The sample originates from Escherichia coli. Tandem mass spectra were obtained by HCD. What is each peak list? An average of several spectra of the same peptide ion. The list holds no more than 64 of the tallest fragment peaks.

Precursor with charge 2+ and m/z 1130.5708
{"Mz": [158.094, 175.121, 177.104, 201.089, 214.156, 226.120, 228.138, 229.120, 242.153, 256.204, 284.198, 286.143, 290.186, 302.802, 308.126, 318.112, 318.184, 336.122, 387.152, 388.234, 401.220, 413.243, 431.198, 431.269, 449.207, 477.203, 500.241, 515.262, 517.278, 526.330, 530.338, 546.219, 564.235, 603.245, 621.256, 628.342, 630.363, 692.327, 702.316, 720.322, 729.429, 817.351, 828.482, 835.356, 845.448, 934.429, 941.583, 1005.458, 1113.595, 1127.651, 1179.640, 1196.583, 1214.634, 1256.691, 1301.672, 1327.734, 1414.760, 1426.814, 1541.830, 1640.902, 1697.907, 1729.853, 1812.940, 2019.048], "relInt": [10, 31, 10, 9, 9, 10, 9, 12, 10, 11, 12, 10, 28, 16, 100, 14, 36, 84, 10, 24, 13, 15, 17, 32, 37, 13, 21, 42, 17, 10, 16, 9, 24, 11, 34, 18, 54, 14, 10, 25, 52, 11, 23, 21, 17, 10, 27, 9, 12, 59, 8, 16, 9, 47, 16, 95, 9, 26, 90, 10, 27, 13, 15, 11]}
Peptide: [+56.0262]-DYLDGVDVAEGELVVLENVR - near certain
PTMs: propionylation on the N-terminus
Chemical formula: C99H158N24O36
Theoretical neutral mass: 2259.1271 Da
Share of listed intensity explained: 44%
Bonds covered: 14 of 19
Organism: Escherichia coli
Fragment matches:
mz,ion
1327.734,y(12)+
1541.830,y(14)+
1127.651,y(10)+
630.363,y(5)+
729.429,y(6)+
1256.691,y(11)+
449.207,internal YLDG
175.121,y(1)+
1697.907,y(16)+
941.583,y(8)+
1426.814,y(13)+
388.234,y(3)+
517.278,y(4)+
1812.940,y(17)+
229.120,internal LD
1640.902,y(15)+
158.094,y(1)-NH3+
286.143,internal LDG
387.152,internal DGVD
201.089,internal AE